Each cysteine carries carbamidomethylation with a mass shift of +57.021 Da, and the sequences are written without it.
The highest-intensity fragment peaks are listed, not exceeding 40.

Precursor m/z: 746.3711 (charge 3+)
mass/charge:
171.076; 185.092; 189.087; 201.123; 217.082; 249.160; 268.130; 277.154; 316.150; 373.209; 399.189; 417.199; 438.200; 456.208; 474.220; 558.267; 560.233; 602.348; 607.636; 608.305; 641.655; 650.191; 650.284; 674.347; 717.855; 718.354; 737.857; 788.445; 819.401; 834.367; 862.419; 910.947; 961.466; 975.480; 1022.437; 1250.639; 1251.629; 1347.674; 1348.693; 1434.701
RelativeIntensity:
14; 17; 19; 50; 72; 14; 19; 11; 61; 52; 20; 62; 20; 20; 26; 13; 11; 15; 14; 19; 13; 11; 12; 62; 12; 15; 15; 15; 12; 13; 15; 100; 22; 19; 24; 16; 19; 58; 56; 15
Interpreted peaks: 373.209 (y3), 602.348 (y5), 788.445 (y7), 1250.639 (y11), 1347.674 (y12), 674.347 (y12²⁺), 1434.701 (y13), 717.855 (y13²⁺), 862.419 (y16²⁺), 910.947 (y17²⁺), 961.466 (y18²⁺), 217.082 (b2), 316.150 (b3), 417.199 (b4), 399.189 (b4-H2O), 189.087 (a2), 185.092 (internal PS), 201.123 (internal VT), 474.220 (internal PSTTS), 560.233 (internal PPSYD), 718.354 (y13²⁺ M+1)
Suggested sequence: TDVTPSTTSPPSYDSVTKPEK
ID confidence: 99%
PTMs: none; Error: +7.5 ppm; Cleavages seen: 10 of 20; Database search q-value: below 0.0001; Source protein: Sodium channel protein type 2 subunit alpha (Scn2a, B1AWN6); Position in protein: 1964-1984; Organism: Mus musculus

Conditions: The sample was prepared from Mus musculus. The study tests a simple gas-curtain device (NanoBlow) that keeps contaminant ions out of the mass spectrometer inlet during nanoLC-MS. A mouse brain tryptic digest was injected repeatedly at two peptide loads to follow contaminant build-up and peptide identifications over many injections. Experimental condition: material: brain tryptic digest; dose: 100 ng peptide injected. For digestion, trypsin was used. Note that the data were acquired on Q Exactive with HCD fragmentation.